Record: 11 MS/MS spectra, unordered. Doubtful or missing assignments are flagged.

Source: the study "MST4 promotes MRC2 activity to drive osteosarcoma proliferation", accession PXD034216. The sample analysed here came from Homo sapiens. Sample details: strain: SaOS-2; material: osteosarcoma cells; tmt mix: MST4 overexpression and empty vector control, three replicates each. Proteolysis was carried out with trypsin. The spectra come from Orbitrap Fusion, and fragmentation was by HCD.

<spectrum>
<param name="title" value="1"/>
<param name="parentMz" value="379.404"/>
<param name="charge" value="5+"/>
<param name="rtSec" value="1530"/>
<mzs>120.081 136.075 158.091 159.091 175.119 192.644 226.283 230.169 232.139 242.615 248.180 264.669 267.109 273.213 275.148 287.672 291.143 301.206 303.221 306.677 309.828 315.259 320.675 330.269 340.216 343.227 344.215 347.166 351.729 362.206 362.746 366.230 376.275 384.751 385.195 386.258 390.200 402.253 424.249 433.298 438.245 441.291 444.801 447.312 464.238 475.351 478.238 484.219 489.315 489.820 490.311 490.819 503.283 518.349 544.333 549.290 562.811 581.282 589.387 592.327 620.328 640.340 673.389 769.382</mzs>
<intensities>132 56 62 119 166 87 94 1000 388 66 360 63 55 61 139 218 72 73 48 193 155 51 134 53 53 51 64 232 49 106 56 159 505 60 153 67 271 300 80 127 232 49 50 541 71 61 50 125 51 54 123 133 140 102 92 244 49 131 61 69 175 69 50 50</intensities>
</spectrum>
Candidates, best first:
1. (tmt)-C(cam)LHEWK(tmt)PHDGR [99%]
Modified residues: a TMT 6/10/11-plex tag on the N-terminus, carbamidomethylation on C1 and a TMT 6/10/11-plex tag on K6
Calculated mass: 1891.9881 Da
Bond coverage: 10 of 10
Protein match: Enhancer of mRNA-decapping protein 4 (EDC4, Q6P2E9)
Position in protein: 336-346
Fragment ions:
158.091	y1-NH3
159.091	W immonium
175.119	y1
230.169	tag ion
232.139	y2
242.615	y4++
291.143	y5++
320.675	b3++
347.166	y3
362.206	a1
385.195	b4++
390.200	b1
438.245	b6+++
464.238	y9+++
478.238	b5++
484.219	y4
503.283	b2
562.811	y7++
581.282	y5
640.340	b3
673.389	internal EWK(tmt)
769.382	b4

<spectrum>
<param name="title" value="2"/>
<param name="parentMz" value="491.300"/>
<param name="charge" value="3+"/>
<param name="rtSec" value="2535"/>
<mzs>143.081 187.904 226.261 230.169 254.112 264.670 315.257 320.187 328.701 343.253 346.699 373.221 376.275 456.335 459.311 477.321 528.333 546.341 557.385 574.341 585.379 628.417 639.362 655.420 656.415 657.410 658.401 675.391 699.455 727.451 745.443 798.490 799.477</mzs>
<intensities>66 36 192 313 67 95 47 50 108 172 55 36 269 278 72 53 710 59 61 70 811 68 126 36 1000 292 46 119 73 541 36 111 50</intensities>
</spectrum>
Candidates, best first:
1. (tmt)-LLEAAAQS(-h2o)TK(tmt) [65%]
2. (tmt)-LLEAAAQST(-h2o)K(tmt) [25%]
Protein match: Plectin (PLEC, Q15149)
Position in protein: 4600-4609
Fragment ions under the best match:
143.081	internal AA
230.169	tag ion
264.670	y3-H2O++
315.257	a1
328.701	y4-H2O++
343.253	b1
373.221	y5++
376.275	y1
456.335	b2
459.311	y2-H2O
477.321	y2
528.333	y3-H2O
546.341	y3
557.385	a3
585.379	b3
628.417	a4
656.415	b4
699.455	a5
727.451	b5
745.443	y5
798.490	b6

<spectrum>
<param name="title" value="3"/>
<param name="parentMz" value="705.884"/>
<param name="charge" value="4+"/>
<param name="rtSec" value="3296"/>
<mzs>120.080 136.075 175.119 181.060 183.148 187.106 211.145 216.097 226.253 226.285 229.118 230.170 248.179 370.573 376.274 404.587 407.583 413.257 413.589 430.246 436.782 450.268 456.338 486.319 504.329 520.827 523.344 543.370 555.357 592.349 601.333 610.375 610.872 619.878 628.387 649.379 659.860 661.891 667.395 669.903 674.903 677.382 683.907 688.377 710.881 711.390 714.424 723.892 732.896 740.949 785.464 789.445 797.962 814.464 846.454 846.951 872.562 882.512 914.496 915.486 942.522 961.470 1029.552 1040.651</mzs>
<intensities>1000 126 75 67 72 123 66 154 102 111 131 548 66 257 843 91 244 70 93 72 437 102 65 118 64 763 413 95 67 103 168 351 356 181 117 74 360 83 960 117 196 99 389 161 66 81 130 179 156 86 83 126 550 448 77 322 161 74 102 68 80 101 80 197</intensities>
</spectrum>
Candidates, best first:
1. (tmt)-K(tmt)LGDVS(ph)PTQIDVSQFGSFK(tmt) [98%]
Modified residues: a TMT 6/10/11-plex tag on the N-terminus, a TMT 6/10/11-plex tag on K1, phosphorylation on S6 and a TMT 6/10/11-plex tag on K19
Calculated mass: 2819.5079 Da
Bond coverage: 12 of 18
Protein match: Microtubule-associated protein 1B (MAP1B, P46821)
Position in protein: 1496-1514
Fragment ions:
120.080	F immonium
187.106	internal VS
216.097	internal SQ
229.118	internal ID
230.170	tag ion
376.274	y1
436.782	b4++
486.319	b5++
520.827	b6-H3PO4++
523.344	y2
610.375	y3
619.878	b8-H3PO4++
649.379	y4-H2O
659.860	b8-H2O++
667.395	y4
683.907	b9-H3PO4++
723.892	b9-H2O++
732.896	b9++
789.445	b10++
797.962	b11-H3PO4++
814.464	y5
846.951	b11++
872.562	b4
942.522	y6
1029.552	y7
1040.651	b6-H3PO4

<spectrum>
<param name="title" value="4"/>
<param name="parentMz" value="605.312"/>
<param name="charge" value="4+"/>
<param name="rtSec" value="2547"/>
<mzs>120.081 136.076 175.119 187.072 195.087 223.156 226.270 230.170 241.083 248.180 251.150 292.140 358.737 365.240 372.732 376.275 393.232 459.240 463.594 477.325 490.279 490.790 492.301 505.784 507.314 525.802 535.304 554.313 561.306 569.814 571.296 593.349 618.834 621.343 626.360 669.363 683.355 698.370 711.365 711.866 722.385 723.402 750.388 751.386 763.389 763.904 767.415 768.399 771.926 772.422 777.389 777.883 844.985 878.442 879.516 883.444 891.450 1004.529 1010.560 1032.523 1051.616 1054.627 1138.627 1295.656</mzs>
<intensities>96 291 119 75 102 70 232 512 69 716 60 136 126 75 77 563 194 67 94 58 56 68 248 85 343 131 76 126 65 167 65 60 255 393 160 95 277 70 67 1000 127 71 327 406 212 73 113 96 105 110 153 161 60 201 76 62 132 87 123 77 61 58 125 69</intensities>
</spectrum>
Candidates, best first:
1. (tmt)-NDK(tmt)YAGEEGMIEDMK(tmt) picked at isotope +1 [99%]
Modified residues: a TMT 6/10/11-plex tag on the N-terminus, a TMT 6/10/11-plex tag on K3 and a TMT 6/10/11-plex tag on K15
Calculated mass: 2416.2223 Da
Bond coverage: 11 of 14
Protein match: Protein polybromo-1 (PBRM1, Q86U86)
Position in protein: 577-591
Fragment ions:
136.076	Y immonium
230.170	tag ion
376.275	y1
459.240	b2
490.279	b4++
507.314	y2
525.802	b5++
554.313	b6++
618.834	b7++
683.355	b8++
711.866	b9++
751.386	y4
777.389	b10++

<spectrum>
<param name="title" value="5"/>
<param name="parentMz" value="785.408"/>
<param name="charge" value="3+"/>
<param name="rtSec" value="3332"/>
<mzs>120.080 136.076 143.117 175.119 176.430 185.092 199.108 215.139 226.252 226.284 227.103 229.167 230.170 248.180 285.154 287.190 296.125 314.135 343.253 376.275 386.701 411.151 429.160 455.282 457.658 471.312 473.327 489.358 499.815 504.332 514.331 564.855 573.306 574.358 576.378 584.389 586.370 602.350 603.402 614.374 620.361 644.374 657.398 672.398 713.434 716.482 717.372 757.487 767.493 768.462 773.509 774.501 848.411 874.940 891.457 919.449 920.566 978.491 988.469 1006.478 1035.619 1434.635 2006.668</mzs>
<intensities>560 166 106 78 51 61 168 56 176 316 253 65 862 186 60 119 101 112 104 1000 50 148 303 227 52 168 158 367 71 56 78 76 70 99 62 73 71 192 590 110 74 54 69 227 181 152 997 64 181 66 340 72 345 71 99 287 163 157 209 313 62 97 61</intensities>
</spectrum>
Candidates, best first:
1. (tmt)-GPAFN(deam)MASPESDFGINLK(tmt) [99%]
Modified residues: a TMT 6/10/11-plex tag on the N-terminus, deamidation on N5 and a TMT 6/10/11-plex tag on K18
Calculated mass: 2353.2030 Da
Bond coverage: 14 of 17
Protein match: Neuroblast differentiation-associated protein AHNAK (AHNAK, Q09666)
Position in protein: 5545-5562
Fragment ions:
120.080	F immonium
185.092	internal SP
199.108	internal PE-CO
227.103	internal PE
230.170	tag ion
285.154	internal GIN
287.190	b1
296.125	internal SPE-H2O
314.135	internal SPE
376.275	y1
429.160	internal PESD
455.282	b3
489.358	y2
586.370	y3-NH3
602.350	b4
603.402	y3
716.482	y4
717.372	b5
773.509	y5
848.411	b6
891.457	a7
919.449	b7
920.566	y6
978.491	a8
988.469	b8-H2O
1006.478	b8
1035.619	y7
1434.635	b12

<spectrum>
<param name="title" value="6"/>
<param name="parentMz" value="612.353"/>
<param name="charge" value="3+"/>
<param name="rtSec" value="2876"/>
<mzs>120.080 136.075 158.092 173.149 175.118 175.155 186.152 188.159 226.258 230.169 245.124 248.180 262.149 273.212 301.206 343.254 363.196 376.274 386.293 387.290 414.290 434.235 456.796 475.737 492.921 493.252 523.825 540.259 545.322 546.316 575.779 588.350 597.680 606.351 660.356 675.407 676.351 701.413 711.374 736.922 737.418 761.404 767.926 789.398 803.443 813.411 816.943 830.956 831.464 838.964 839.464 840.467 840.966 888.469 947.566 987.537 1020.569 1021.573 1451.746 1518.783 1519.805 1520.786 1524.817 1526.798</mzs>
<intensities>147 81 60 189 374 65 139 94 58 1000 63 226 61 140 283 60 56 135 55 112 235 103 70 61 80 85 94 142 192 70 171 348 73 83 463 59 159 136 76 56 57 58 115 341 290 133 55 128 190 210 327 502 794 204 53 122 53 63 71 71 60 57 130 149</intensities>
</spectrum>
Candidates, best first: not identified

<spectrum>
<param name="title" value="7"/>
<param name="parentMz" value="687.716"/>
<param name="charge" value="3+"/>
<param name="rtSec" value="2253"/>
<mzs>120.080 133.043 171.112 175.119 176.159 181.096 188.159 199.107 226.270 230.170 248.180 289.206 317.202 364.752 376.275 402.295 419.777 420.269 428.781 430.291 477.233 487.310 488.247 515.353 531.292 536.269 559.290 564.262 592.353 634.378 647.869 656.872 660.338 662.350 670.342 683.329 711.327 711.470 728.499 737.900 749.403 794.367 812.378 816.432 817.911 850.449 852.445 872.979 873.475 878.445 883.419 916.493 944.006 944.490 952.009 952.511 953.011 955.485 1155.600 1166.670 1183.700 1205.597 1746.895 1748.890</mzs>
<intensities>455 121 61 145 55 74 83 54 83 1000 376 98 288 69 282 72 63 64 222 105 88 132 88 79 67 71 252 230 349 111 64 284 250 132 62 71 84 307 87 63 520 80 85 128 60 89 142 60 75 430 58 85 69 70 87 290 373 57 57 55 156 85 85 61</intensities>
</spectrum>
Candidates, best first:
1. (tmt)-SLGFDEPTEQPVRK(tmt) [99%]
Modified residues: a TMT 6/10/11-plex tag on the N-terminus and a TMT 6/10/11-plex tag on K14
Calculated mass: 2060.1308 Da
Bond coverage: 9 of 13
Protein match: Jupiter microtubule associated homolog 1 (JPT1, Q9UK76)
Position in protein: 31-44
Peptide ends: one end was not made by the enzyme
Fragment ions:
120.080	F immonium
171.112	internal LG
181.096	internal PT-H2O
199.107	internal PT
230.170	tag ion
289.206	a1
317.202	b1
364.752	y4++
376.275	y1
402.295	a2
420.269	y5-NH3++
428.781	y5++
430.291	b2
487.310	b3
515.353	y2-NH3
592.353	y8++
634.378	b4
647.869	y9-H2O++
656.872	y9++
711.470	y4-NH3
728.499	y4
749.403	b5
816.432	y12++
850.449	a6
872.979	y13++
873.475	y13++ isotope
878.445	b6
1166.670	y8-NH3
1183.700	y8
1205.597	b9

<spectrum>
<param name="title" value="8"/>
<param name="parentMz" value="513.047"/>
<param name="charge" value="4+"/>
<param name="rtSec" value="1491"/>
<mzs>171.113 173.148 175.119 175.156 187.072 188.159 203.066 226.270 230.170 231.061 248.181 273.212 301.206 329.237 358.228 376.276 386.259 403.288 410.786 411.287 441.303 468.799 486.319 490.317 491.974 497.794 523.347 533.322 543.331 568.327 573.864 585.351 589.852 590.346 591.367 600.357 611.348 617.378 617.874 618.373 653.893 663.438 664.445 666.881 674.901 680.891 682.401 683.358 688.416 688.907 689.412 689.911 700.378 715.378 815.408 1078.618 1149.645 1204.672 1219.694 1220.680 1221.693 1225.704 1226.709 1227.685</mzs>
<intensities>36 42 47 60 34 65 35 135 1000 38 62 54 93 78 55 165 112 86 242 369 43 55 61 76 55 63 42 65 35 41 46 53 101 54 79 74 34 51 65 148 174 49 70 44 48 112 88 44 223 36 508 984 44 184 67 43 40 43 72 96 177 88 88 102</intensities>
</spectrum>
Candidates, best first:
1. (tmt)-VGQADDSTK(tmt)PTNK(tmt) picked at isotope +1 [99%]
Modified residues: a TMT 6/10/11-plex tag on the N-terminus, a TMT 6/10/11-plex tag on K9 and a TMT 6/10/11-plex tag on K13
Calculated mass: 2047.1518 Da
Bond coverage: 11 of 12
Protein match: Nuclear pore complex protein Nup214 (NUP214, P35658)
Position in protein: 1339-1351
Fragment ions:
230.170	tag ion
329.237	b1
376.276	y1
386.259	b2
486.319	a3
490.317	y2
523.347	y5++
568.327	b4-NH3
573.864	y6++
585.351	b4
591.367	y3
617.378	y7++
674.901	y8++
683.358	b5-NH3
688.416	y4
700.378	b5
815.408	b6

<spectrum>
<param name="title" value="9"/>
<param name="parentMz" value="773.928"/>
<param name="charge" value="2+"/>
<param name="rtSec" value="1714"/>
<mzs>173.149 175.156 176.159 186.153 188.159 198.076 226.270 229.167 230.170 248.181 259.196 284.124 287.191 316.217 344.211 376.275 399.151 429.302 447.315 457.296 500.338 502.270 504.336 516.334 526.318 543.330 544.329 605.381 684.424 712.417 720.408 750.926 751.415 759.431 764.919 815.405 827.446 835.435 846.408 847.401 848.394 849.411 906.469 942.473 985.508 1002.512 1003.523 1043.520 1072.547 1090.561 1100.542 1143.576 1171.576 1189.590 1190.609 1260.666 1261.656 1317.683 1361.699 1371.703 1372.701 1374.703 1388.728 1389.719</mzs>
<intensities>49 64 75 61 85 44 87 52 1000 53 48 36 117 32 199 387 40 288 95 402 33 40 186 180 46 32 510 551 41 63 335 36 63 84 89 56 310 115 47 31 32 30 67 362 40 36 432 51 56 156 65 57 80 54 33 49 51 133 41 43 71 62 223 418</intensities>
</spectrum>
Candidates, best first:
1. (tmt)-GGLSPAN(deam)DTGAK(tmt) [99%]
Modified residues: a TMT 6/10/11-plex tag on the N-terminus, deamidation on N7 and a TMT 6/10/11-plex tag on K12
Calculated mass: 1545.8404 Da
Bond coverage: 11 of 11
Protein match: Glycylpeptide N-tetradecanoyltransferase 1 (NMT1, P30419)
Position in protein: 44-55
Fragment ions:
230.170	tag ion
259.196	a1
284.124	internal PAN(deam)
287.191	b1
316.217	a2
344.211	b2
376.275	y1
399.151	internal PAN(deam)D
429.302	a3
447.315	y2
457.296	b3
502.270	y8++
504.336	y3
516.334	a4
526.318	b4-H2O
544.329	b4
605.381	y4
684.424	a6
712.417	b6
720.408	y5
764.919	p-H2O++
827.446	b7
835.435	y6
906.469	y7
942.473	b8
985.508	y8-H2O
1003.523	y8
1043.520	b9
1072.547	y9-H2O
1090.561	y9
1100.542	b10
1143.576	a11
1171.576	b11
1260.666	y11

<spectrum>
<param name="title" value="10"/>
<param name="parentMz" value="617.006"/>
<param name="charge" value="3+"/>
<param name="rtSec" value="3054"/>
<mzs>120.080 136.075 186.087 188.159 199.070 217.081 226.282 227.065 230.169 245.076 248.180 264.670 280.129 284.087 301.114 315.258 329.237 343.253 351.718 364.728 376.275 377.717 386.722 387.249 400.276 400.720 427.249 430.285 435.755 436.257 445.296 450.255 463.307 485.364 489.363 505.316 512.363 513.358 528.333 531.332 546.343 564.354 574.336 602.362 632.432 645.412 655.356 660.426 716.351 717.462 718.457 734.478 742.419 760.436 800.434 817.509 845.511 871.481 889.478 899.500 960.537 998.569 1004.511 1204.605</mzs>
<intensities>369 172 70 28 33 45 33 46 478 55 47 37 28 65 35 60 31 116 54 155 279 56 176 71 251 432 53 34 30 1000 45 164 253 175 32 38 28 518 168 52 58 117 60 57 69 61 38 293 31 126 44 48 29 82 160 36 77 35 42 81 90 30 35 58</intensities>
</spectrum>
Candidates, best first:
1. (tmt)-IGIFGQDEDVT(-h2o)SK(tmt) [85%]
Modified residues: a TMT 6/10/11-plex tag on the N-terminus, dehydration on T11 and a TMT 6/10/11-plex tag on K13
Calculated mass: 1848.0035 Da
Bond coverage: 11 of 12
Protein match: Sarcoplasmic/endoplasmic reticulum calcium ATPase 2 (ATP2A2, P16615)
Position in protein: 638-650
Fragment ions:
120.080	F immonium
186.087	internal GQ
217.081	internal DE-CO
227.065	internal DE-H2O
230.169	tag ion
245.076	internal DE
264.670	y3-H2O++
301.114	internal GQD
315.258	a1
343.253	b1
376.275	y1
400.276	b2
445.296	y2-H2O
463.307	y2
485.364	a3
513.358	b3
528.333	y3-H2O
546.343	y3
632.432	a4
645.412	y4
660.426	b4
742.419	y5-H2O
760.436	y5
817.509	a6
845.511	b6
871.481	y6-H2O
889.478	y6
960.537	b7
1004.511	y7
1204.605	b9

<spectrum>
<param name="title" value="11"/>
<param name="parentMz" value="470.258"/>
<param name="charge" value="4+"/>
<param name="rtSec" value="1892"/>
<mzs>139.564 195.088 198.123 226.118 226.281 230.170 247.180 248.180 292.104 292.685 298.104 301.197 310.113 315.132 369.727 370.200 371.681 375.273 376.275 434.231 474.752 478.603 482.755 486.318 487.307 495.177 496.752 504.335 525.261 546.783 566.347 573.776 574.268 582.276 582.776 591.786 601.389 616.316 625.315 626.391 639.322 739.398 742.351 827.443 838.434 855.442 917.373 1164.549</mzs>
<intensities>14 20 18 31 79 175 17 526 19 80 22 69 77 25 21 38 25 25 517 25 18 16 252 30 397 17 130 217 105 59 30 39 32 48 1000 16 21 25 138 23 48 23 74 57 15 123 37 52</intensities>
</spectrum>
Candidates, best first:
1. (tmt)-Q(-nh3)DAQSLHGDIPQK(tmt) [35%]
2. (tmt)-QDAQ(-nh3)SLHGDIPQK(tmt) [35%]
Fragment ions under the best match:
195.088	internal HG
198.123	internal PQ-CO
226.118	internal PQ
230.170	tag ion
292.685	y3-NH3++
301.197	y3++
310.113	internal HGD
376.275	y1
487.307	y2-NH3
496.752	b7++
504.335	y2
525.261	b8++
573.776	b9-H2O++
574.268	b9-NH3++
582.776	b9++
601.389	y3
639.322	b10++
742.351	b5
827.443	a6
855.442	b6
1164.549	b9